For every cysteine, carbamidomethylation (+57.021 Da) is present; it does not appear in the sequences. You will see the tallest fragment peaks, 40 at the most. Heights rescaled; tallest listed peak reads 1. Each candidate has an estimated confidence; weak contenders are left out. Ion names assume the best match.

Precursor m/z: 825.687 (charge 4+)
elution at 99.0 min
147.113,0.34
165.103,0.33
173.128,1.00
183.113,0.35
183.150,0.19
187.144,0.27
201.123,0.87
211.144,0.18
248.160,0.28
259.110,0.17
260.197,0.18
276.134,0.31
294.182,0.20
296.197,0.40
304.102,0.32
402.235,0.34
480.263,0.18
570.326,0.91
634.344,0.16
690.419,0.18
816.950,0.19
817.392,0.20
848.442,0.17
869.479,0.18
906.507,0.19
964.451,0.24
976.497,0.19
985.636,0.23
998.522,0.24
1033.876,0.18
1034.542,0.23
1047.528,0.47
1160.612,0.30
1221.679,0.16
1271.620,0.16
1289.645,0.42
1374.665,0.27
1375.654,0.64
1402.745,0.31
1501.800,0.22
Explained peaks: y1+ +K (147.113), y2+ +T (248.160), y5+ +KEE (634.344), y7+ +DV (848.442), y8+ +Q (976.497), y9+ +A (1047.528), y10+ +L (1160.612), y11+ +E (1289.645), y12+ +I (1402.745), y13+ +V (1501.800), y28+++ (1033.876), b2+ +VT (201.123), b2-H2O+ (183.113), b3-H2O+ (296.197), a2+ (173.128), PL-CO internal (183.150), PL internal (211.144)
Match: VTLSALDTHESSFTPLVVIELAQDVKEETK [fairly confident]
Modifications: none | Calculated mass: 3298.7184 Da | Intensity explained: 49% | Bond coverage: 11 of 29 | Protein's organism: Bos taurus | Precursor neutral mass: 3298.719 Da | Order not fixed by the main ion series: V1-T2, L3-V17, D24-V25, K26-E28

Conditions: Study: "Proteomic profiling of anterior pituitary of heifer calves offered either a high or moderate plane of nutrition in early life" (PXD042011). Source species: Bos taurus. Proteins were subjected to digestion with trypsin. The instrument was Q Exactive HF, and the fragmentation method was HCD.